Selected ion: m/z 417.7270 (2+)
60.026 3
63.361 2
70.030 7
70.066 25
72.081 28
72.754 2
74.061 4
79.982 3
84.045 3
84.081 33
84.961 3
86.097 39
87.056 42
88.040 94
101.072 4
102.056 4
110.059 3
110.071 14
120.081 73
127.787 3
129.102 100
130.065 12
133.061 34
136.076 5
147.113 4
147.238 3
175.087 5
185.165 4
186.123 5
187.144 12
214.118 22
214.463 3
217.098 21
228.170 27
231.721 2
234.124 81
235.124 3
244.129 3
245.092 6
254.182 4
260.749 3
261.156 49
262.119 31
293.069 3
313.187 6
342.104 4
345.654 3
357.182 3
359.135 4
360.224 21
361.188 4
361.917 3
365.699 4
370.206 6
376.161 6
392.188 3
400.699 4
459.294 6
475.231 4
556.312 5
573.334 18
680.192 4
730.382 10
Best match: NFNVVKN 0.95
Mods: none
Molecular formula: C37H59N11O11
Calculated mass: 833.4396 Da
Mass error: -0.1 ppm
Backbone bonds with an ion: 5 of 6
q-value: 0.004
From protein: 3-keto-disaccharide hydrolase domain-containing protein (NEMVEDRAFT_v1g246689, A7SQ30)
Residues: 742-748
Taxon: Nematostella vectensis
Order taken from the database: N1-F2
Fragment matches:
60.026 3 n/a
63.361 2 n/a
70.030 7 n/a
70.066 25 n/a
72.081 28 imm(V)
72.754 2 n/a
74.061 4 n/a
79.982 3 n/a
84.045 3 n/a
84.081 33 imm(K-NH3)
84.961 3 n/a
86.097 39 n/a
87.056 42 a(1)
88.040 94 n/a
101.072 4 n/a
102.056 4 n/a
110.059 3 n/a
110.071 14 n/a
120.081 73 imm(F)
127.787 3 n/a
129.102 100 n/a
130.065 12 n/a
133.061 34 y(1)
136.076 5 n/a
147.113 4 n/a
147.238 3 n/a
175.087 5 n/a
185.165 4 n/a
186.123 5 int. NV-CO
187.144 12 n/a
214.118 22 int. NV
214.463 3 n/a
217.098 21 n/a
228.170 27 int. VK
231.721 2 n/a
234.124 81 a(2)
235.124 3 n/a
244.129 3 y(2)-NH3
245.092 6 b(2)-NH3
254.182 4 n/a
260.749 3 n/a
261.156 49 y(2)
262.119 31 b(2)
293.069 3 n/a
313.187 6 int. NVV
342.104 4 n/a
345.654 3 n/a
357.182 3 n/a
359.135 4 b(3)-NH3
360.224 21 y(3)
361.188 4 int. FNV
361.917 3 n/a
365.699 4 n/a
370.206 6 n/a
376.161 6 b(3)
392.188 3 n/a
400.699 4 n/a
459.294 6 y(4)
475.231 4 b(4)
556.312 5 y(5)-NH3
573.334 18 y(5)
680.192 4 n/a
730.382 10 n/a

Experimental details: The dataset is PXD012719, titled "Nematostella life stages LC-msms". The biological source of the sample is Nematostella vectensis. Digestion was done with trypsin. Instrument = Q Exactive. Where isotope peaks gave a fragment's charge, it was converted to its singly charged m/z.